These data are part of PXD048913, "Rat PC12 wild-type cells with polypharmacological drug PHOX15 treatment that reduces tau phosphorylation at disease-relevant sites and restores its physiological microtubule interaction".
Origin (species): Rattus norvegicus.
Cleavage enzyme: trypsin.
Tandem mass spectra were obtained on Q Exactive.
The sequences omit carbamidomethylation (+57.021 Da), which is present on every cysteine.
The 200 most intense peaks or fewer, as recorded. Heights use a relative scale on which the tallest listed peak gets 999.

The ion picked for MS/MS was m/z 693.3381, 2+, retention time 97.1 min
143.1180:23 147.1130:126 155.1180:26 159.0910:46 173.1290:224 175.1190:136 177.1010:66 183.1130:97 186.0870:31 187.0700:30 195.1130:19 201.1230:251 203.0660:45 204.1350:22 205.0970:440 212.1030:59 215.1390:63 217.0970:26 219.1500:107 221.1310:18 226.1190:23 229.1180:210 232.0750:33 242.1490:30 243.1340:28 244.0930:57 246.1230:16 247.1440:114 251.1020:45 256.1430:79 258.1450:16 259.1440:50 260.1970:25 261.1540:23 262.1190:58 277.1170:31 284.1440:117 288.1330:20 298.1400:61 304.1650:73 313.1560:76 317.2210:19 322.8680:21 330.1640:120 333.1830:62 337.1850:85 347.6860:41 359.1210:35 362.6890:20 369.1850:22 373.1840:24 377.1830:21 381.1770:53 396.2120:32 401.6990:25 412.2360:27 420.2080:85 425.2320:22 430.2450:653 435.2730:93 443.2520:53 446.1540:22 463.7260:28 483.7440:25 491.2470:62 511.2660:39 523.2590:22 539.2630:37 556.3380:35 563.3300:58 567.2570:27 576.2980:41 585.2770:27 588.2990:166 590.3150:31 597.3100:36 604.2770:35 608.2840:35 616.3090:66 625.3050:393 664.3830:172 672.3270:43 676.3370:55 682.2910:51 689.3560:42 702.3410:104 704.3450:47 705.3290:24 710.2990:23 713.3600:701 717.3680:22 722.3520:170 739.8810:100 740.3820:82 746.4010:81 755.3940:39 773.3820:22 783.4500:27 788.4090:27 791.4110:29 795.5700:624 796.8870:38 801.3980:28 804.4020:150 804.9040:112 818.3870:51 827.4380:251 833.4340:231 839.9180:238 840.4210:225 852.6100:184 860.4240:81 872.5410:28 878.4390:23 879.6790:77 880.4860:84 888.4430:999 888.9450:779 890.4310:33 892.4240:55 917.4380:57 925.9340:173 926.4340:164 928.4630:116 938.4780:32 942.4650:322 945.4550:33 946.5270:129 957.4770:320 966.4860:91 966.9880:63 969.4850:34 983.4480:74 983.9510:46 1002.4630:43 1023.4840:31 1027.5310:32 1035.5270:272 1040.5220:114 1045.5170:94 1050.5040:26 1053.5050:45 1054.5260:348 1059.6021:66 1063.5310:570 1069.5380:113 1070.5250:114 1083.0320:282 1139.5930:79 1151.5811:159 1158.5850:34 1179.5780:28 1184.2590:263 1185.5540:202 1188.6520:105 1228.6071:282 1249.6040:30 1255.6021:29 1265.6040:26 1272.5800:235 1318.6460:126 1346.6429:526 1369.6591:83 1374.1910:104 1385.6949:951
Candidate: LSDQDYTQFIR (90%)
Mods: none; Molecular formula: C61H92N16O21; Intensity explained: 12%; Backbone bonds with an ion: 9 of 10; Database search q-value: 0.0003; Source protein: Small ribosomal subunit protein uS9m (Mrps9, A6INQ7); Position in protein: 207-217; Precursor neutral mass: 1384.662 Da; Order taken from the database: F9-I10
Ions assigned:
ion	m/z
a2	173.1290
y1	175.1190
b2-H2O	183.1130
b2	201.1230
b3-H2O	298.1400
y3	435.2730
y4	563.3300
y5	664.3830
y6	827.4380
y7	942.4650
y8-NH3	1053.5050
y8	1070.5250
y9	1185.5540
y10	1272.5800
Looks chimeric with: FGVPAEGRNPPPFPGEPWK/3 at m/z 693.69, with y1 147.1130, b2 205.0970, b3 304.1650, y3 430.2450, y5 616.3090, y6 713.3600, y7 860.4240, b9 928.4630, y8 957.4770, y10 1151.5811